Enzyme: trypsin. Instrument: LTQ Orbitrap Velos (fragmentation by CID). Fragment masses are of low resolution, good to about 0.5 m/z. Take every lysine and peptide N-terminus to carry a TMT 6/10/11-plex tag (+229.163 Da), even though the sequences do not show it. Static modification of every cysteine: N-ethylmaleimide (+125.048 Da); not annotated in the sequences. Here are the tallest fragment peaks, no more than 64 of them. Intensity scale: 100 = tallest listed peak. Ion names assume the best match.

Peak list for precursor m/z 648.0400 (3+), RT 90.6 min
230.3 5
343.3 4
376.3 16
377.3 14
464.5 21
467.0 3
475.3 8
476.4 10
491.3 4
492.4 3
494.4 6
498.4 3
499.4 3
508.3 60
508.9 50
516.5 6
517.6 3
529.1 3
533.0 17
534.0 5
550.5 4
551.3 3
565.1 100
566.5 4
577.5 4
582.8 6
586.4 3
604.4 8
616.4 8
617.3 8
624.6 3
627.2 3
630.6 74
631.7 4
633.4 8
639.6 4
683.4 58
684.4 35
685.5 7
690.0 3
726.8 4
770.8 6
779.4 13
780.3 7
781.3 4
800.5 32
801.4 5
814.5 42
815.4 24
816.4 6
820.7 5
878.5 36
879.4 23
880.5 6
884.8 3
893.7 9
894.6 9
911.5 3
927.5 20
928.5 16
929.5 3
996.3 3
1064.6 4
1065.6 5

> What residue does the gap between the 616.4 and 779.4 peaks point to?
For a gap of 163.0, the match is tyrosine (Y), with residue mass 163.1.

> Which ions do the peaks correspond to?
586.4  y5+
683.4  y6+ +P
814.5  y7+ +M
927.5  y8+ +L
464.5  y8++
1064.6  y9+ +H
533.0  y9++
800.5  y14++
343.3  b1+ +L
616.4  b4+ +MAA
779.4  b5+ +Y
878.5  b6+ +V
508.3  b7++ +H
565.1  b8++ +L
630.6  b9++ +M
780.3  b5+ isotope
815.4  y7+ isotope
879.4  b6+ isotope

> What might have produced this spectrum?
LMAAYVHLMPALVQR (99%)

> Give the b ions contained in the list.
b1, b4, b5, b6, b7, b8 and b9.